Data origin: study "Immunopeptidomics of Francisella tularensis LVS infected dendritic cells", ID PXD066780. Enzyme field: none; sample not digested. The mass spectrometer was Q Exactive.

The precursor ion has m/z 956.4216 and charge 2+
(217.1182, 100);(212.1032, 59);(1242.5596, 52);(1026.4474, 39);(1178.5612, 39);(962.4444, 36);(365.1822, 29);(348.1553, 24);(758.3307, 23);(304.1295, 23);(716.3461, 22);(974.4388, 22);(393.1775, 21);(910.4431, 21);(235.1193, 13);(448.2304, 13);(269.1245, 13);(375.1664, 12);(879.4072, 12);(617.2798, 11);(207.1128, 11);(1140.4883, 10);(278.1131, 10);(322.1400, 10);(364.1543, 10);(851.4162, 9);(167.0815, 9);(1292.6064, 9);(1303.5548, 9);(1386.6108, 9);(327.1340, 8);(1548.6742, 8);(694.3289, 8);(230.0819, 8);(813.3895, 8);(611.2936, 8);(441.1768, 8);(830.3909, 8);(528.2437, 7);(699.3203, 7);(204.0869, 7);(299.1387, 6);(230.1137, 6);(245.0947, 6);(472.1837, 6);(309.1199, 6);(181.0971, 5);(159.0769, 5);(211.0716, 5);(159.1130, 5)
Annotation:
217.1182: y2 +PT
364.1543: y3 +M(ox)
974.4388: y8
1242.5596: y11 +PGN
159.0769: b2 +AS
230.1137: b3 +A
393.1775: b4 +Y
813.3895: y7-CH4SO
910.4431: y8-CH4SO
1178.5612: y11-CH4SO
1292.6064: y12-CH4SO
212.1032: b3-H2O
375.1664: b4-H2O
365.1822: a4
269.1245: internal NPG
304.1295: internal SAY-H2O
322.1400: internal SAY
441.1768: internal YYN
448.2304: internal PHNV
611.2936: internal PHNVY
617.2798: internal PGNPHN
758.3307: internal PHNVYM(ox)
Peptide matches: {"ASAYYNPGNPHNVYM(ox)PT": "90%"}
PTMs: oxidation on M15 | Calculated monoisotopic mass: 1910.8257 Da | Precursor error: +1.5 ppm | Intensity explained: 61% | Cleavages seen: 7 of 16 | Source protein: WW domain-binding protein 2 (Wbp2, P97765) | Taxon: Mus musculus | Residues the ladder does not order: A1-S2, Y5-N6, P7-N9, P10-Y14, P16-T17